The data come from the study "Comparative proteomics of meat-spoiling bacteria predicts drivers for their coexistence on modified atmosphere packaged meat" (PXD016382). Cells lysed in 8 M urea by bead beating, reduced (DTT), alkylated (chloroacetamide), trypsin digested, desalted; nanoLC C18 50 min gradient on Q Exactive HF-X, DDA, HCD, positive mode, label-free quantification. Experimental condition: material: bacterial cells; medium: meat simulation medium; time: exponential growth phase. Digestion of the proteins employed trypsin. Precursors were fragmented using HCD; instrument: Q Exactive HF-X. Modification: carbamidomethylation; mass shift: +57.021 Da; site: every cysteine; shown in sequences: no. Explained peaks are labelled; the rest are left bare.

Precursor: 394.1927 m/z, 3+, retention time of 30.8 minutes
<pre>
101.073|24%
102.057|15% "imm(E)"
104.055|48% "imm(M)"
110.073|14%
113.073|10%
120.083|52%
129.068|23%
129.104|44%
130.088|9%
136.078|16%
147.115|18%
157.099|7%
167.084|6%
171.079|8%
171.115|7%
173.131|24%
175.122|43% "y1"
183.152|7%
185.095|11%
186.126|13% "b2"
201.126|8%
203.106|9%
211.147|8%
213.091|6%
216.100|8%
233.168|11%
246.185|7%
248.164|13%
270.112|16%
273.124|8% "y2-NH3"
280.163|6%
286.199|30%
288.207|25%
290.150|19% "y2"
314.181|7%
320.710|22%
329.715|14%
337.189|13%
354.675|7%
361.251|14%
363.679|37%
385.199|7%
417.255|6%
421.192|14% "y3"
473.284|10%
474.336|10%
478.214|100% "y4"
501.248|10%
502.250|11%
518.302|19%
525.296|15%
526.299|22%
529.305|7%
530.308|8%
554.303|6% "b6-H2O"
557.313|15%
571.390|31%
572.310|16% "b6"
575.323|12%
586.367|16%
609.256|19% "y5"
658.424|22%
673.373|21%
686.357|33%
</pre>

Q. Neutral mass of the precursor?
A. It comes to 1179.556 Da, via (m/z − 1.00728) × 3.

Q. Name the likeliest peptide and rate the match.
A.
* GKIGSEMGMDR [99%]

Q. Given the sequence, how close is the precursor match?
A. Since the calculated m/z is 394.1865, the error works out to +15.8 ppm.

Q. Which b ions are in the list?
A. b2 and b6.